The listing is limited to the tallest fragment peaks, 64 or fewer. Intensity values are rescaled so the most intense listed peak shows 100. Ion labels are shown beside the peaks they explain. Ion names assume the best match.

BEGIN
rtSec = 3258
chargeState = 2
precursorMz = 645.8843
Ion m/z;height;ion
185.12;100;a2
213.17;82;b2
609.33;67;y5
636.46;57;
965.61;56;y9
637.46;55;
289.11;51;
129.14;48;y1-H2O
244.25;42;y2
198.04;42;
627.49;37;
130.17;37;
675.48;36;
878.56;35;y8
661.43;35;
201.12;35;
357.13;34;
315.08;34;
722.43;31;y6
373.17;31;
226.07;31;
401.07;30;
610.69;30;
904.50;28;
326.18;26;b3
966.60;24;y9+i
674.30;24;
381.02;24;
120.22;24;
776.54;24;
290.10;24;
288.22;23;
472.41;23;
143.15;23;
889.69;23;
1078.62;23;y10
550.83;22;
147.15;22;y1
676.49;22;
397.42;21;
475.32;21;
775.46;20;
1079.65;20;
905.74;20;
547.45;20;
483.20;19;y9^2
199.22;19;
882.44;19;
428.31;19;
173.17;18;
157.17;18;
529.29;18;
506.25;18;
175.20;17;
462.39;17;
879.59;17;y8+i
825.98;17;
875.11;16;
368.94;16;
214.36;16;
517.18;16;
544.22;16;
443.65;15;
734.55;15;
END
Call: VILSGVLPMHPK
Confidence in the match: 99%
Alternatives: -
Modified residues: none; Theoretical neutral mass: 1289.7530 Da; Precursor mass error: +0.8 ppm; Share of listed intensity explained: 32%; Bond coverage: 7 of 11; Source protein: DNA-directed RNA polymerase subunit beta' (rpoC, A9W8N9); Protein positions: 585-596; Protein's organism: Methylorubrum extorquens; Stretches of unproven order: V1-I2, G5-V6, P8-H10

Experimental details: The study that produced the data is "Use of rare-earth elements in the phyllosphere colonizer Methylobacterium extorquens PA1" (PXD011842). The sample derives from Methylorubrum extorquens PA1. Sample conditions: strain: PA1; material: bacterial cells. The proteins were cleaved with trypsin. Run on Orbitrap Fusion, fragmented with HCD. Low-resolution MS/MS; allow 0.5 m/z on fragment masses.